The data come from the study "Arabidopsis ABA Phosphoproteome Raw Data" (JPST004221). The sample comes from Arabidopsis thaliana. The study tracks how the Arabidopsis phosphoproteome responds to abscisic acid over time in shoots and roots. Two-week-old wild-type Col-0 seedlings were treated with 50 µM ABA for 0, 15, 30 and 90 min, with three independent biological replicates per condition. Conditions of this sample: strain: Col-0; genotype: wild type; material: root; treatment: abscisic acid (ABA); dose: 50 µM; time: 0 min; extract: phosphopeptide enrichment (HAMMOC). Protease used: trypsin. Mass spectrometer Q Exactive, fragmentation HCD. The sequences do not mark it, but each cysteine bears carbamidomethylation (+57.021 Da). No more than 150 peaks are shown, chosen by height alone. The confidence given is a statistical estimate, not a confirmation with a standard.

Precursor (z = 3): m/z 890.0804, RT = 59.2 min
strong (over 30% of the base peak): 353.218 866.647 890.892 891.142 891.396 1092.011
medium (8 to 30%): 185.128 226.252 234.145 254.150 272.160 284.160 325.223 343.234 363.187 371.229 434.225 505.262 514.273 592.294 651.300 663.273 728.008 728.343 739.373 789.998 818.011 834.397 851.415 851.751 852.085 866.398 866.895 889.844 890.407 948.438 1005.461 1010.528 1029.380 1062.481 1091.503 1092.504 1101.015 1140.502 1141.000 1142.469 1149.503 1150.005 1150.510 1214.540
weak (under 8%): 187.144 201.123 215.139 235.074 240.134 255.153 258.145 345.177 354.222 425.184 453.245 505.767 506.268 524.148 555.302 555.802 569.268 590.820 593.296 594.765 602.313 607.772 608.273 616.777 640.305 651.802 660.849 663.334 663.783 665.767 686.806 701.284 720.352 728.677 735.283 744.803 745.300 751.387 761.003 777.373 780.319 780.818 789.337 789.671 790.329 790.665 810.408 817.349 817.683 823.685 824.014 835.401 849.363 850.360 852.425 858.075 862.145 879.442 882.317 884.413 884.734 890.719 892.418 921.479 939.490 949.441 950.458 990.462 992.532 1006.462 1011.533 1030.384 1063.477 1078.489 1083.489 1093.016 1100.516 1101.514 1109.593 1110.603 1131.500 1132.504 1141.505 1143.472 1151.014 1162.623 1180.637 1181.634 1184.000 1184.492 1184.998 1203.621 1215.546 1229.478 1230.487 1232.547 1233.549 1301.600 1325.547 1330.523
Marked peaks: {"185.13": "b2", "234.15": "y2", "240.13": "internal ASV-H2O", "254.15": "b3-H2O", "255.15": "b3-H2O M+1", "258.15": "internal ASV", "272.16": "b3", "284.16": "internal SVP", "343.23": "a4", "345.18": "y3-H2O", "353.22": "b4-H2O", "354.22": "b4-H2O M+1", "363.19": "y3", "371.23": "b4", "434.23": "y4", "505.26": "y5", "506.27": "y5 M+1", "592.29": "y6", "593.30": "y6 M+1", "616.78": "y16-H3PO4²⁺", "663.33": "y7", "665.77": "y16²⁺", "701.28": "y17²⁺", "720.35": "y8", "744.80": "y18²⁺", "745.30": "y18²⁺ M+1", "777.37": "y9", "780.32": "y19²⁺", "780.82": "y19²⁺ M+1", "834.40": "y10", "835.40": "y10 M+1", "921.48": "b12-H2O", "939.49": "b12", "948.44": "y12", "949.44": "y12 M+1", "1005.46": "y13", "1006.46": "y13 M+1", "1010.53": "b13", "1011.53": "b13 M+1", "1062.48": "y14", "1063.48": "y14 M+1", "1100.52": "y29-H3PO4²⁺", "1101.02": "y29-H3PO4²⁺ M+1", "1101.51": "y29-H3PO4²⁺ M+2", "1109.59": "b14", "1110.60": "b14 M+1", "1131.50": "y15-H3PO4", "1132.50": "y15-H3PO4 M+1", "1140.50": "y29-H2O²⁺", "1141.00": "y29-H2O²⁺ M+1", "1141.51": "y29-H2O²⁺ M+2", "1149.50": "y29²⁺", "1150.01": "y29²⁺ M+1", "1150.51": "y29²⁺ M+2", "1151.01": "y29²⁺ M+3", "1162.62": "b15-H2O", "1180.64": "b15", "1181.63": "b15 M+1", "1229.48": "y15", "1230.49": "y15 M+1", "1232.55": "y16-H3PO4", "1233.55": "y16-H3PO4 M+1", "1330.52": "y16"}
Leading candidate: LASVPSGGGGGVAVASATS[Phospho]GGGGGGGASAAESK
Reliability: 0.98
Monoisotopic mass: 2667.2137 Da
Precursor error: +2.1 ppm
Bonds covered: 22 of 32
Protein: Large ribosomal subunit protein P2y (RPP2B, Q9SLF7)
Location: 62-94
Organism: Arabidopsis thaliana
Observed mass: 2667.219 Da
Order not fixed by the main ion series: L1-A2, P5-V12, S32-K33